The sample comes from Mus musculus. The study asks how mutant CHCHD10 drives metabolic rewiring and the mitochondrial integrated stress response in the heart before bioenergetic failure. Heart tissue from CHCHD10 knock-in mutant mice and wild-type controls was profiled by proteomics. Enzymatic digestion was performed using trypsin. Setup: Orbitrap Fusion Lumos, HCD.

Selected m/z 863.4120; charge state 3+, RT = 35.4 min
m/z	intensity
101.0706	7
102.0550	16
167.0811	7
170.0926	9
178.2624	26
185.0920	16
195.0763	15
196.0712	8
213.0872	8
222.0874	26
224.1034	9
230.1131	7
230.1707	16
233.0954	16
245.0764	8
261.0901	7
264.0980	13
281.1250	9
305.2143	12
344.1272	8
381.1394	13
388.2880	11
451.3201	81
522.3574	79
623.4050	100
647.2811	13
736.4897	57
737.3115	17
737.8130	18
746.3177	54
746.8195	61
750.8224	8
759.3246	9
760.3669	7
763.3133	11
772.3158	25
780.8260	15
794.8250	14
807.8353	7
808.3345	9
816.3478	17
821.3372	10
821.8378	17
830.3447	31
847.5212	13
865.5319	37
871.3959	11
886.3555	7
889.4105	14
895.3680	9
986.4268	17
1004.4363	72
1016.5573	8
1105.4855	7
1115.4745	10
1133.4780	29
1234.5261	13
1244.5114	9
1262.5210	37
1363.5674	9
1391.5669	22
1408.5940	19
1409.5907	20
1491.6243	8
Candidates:
- EMTERLEDEEEM(+15.99)NAELTAK(+304.21), strong
Mods: oxidation on M12 and a TMTpro tag on K19
Mass error: +7.2 ppm
Backbone bonds with an ion: 13 of 18
Measured neutral mass: 2587.214 Da
Order not shown by the fragments: E1-M2, T3-R5, M12-A14
Ions assigned: 102.0550: a1 | 233.0954: a2 | 245.0764: internal-ED | 261.0901: b2 | 305.2143: tag ion | 344.1272: b3-H2O | 451.3201: y1 | 522.3574: y2 | 623.4050: y3 | 647.2811: b5 | 736.4897: y4 | 760.3669: b6 | 847.5212: y5-H2O | 865.5319: y5 | 871.3959: b7-H2O | 889.4105: b7 | 986.4268: b8-H2O | 1004.4363: b8 | 1105.4855: a9 | 1115.4745: b9-H2O | 1133.4780: b9 | 1234.5261: a10 | 1244.5114: b10-H2O | 1262.5210: b10 | 1363.5674: a11 | 1391.5669: b11